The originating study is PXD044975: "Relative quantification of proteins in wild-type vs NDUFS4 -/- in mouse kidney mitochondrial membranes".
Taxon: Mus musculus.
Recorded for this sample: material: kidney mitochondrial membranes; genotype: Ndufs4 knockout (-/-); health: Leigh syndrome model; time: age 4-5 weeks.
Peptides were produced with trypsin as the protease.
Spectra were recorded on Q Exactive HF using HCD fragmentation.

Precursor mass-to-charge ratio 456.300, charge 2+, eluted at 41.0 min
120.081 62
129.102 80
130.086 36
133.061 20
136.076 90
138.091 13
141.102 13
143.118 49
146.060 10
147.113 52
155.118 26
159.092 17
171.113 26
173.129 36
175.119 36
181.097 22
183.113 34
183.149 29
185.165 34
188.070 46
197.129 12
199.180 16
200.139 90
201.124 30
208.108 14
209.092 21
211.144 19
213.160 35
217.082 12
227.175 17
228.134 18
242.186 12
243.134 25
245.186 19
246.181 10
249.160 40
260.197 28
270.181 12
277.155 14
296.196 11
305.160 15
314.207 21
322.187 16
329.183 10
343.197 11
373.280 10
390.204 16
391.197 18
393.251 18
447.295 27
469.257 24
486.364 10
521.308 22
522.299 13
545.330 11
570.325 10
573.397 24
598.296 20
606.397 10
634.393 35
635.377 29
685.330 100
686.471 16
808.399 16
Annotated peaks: 147.113 is y1 +K, 260.197 is y2 +L, 373.280 is y3 +L, 486.364 is y4 +L, 573.397 is y5 +S, 129.102 is y1-H2O, 130.086 is y1-NH3, 242.186 is y2-H2O, 208.108 is b2-H2O, 209.092 is b2-NH3, 521.308 is b5-H2O, 634.393 is b6-H2O, 635.377 is b6-NH3, 447.295 is prec-H2O^2
Top candidate: QPLSLLLK
ID confidence: high, 99%
PTMs: none
Monoisotopic mass: 910.5852 Da
Bonds covered: 5 of 7
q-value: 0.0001
Observed mass: 910.585 Da
Termini: one end was not made by the enzyme